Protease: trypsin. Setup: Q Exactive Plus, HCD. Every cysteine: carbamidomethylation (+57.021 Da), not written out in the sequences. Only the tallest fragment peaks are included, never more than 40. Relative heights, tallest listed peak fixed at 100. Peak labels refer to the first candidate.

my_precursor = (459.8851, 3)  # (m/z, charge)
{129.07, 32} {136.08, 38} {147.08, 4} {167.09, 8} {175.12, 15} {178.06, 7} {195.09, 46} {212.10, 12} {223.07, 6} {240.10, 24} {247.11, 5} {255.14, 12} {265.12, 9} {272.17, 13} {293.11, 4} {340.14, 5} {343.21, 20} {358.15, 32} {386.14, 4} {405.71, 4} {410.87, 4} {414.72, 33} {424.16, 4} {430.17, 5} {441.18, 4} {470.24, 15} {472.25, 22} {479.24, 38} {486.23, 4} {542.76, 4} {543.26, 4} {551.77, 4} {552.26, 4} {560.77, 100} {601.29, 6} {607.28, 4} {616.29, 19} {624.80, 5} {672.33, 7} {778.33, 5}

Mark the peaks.
y1 +R (175.12) | y2 +P (272.17) | y3 +A (343.21) | y4 +E (472.25) | y5 +E (601.29) | y6 +A (672.33) | y7^2+ +R (414.72) | y8^2+ +E (479.24) | y9^2+ +Y (560.77) | y10^2+ +Q (624.80) | y2-NH3 (255.14) | y7-H2O^2+ (405.71) | y8-H2O^2+ (470.24) | y9-H2O^2+ (551.77) | y9-NH3^2+ (552.26) | y10-NH3^2+ (616.29) | b2-H2O (240.10) | int. YE-CO (265.12) | int. YE (293.11) | int. ERAE (486.23) | Y immonium (136.08)

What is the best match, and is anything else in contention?
- EQYERAEEAPR (almost certain)

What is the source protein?
Filensin (BFSP1, Q06002), residues 13 to 23.

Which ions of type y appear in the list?
y1, y2, y3, y4, y5, y6, y7, y8, y9 and y10.

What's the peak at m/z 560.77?
At m/z 560.77 the ion is y9^2+, which denotes the last 9 residues (YERAEEAPR), charge 2+.